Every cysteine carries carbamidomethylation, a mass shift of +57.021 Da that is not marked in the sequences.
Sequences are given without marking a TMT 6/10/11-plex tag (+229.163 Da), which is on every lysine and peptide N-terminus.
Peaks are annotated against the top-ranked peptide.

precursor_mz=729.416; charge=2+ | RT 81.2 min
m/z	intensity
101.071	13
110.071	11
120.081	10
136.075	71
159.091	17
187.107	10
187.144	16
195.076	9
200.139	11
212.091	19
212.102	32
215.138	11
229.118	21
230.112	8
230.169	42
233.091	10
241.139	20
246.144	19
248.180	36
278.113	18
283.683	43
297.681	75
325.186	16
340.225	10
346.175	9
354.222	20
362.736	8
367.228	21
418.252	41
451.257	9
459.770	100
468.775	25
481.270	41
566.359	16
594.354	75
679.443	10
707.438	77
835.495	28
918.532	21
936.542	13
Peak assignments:
- 101.071: immonium Q
- 110.071: immonium H
- 136.075: immonium Y
- 187.144: int TL-CO
- 212.102: int QT-H2O
- 215.138: int TL
- 229.118: y2-NH3
- 230.112: int QT
- 230.169: whole tag
- 246.144: y2
- 278.113: int YN
- 367.228: b1
- 418.252: b5++
- 459.770: b6-H2O++
- 468.775: b6++
- 481.270: b2
- 566.359: a3
- 594.354: b3
- 679.443: a4
- 707.438: b4
- 835.495: b5
- 918.532: b6-H2O
- 936.542: b6
ID: HNLLQTLYNI (prob. 0.99)
Modified residues: only the fixed ones | Molecular formula: C64[13C]4H109N16[15N]O18 | Bonds covered: 7 of 9 | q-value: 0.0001 | Order not shown by the fragments: L7-Y8, N9-I10

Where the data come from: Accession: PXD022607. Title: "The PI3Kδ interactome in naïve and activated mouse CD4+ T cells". The sample derives from Mus musculus. Conditions of this sample: material: CD4+ T cell blasts; extract: streptavidin affinity purification; mixed: p110δ-AviTag vs control pull-down, unstimulated vs TCR-stimulated. enzyme=trypsin. Recorded with HCD fragmentation (instrument: Q Exactive Plus).